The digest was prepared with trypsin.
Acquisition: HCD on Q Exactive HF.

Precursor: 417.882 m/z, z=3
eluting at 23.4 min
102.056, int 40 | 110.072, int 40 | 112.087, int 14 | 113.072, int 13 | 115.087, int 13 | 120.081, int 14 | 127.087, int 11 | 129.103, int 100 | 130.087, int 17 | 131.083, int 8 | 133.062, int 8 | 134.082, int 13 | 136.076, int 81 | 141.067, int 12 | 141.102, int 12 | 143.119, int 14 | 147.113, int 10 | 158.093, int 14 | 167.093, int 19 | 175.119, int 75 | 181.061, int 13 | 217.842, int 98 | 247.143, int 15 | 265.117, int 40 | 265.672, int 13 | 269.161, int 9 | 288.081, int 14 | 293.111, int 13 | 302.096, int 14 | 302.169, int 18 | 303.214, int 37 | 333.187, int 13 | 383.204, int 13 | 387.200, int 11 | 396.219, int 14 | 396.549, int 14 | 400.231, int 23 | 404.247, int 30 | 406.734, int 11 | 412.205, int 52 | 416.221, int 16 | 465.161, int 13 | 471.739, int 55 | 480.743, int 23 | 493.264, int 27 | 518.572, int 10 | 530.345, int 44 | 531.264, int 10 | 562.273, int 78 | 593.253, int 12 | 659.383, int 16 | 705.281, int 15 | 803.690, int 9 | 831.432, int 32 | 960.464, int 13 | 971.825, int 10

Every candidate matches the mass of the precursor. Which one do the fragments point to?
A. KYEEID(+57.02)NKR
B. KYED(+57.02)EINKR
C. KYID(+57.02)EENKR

B.

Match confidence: 0.90
Explained peaks: immonium Y at 136.076; y8 2+ at 562.273; y1 at 175.119; y7-H2O 2+ at 471.739; parent-NH3 3+ at 412.205; y4 at 530.345; immonium E at 102.056; int YE-CO at 265.117; y2 at 303.214; y6 at 831.432; y7 2+ at 480.743; y3-NH3 at 400.231; y5 at 659.383; y6 2+ at 416.221; b5-NH3 at 705.281; int ED(+57.02) at 302.096; immonium R-NH3 at 112.087; y1-NH3 at 158.093; y7 at 960.464; y4 2+ at 265.672; int YE at 293.111; int YED(+57.02) at 465.161; b4 at 593.253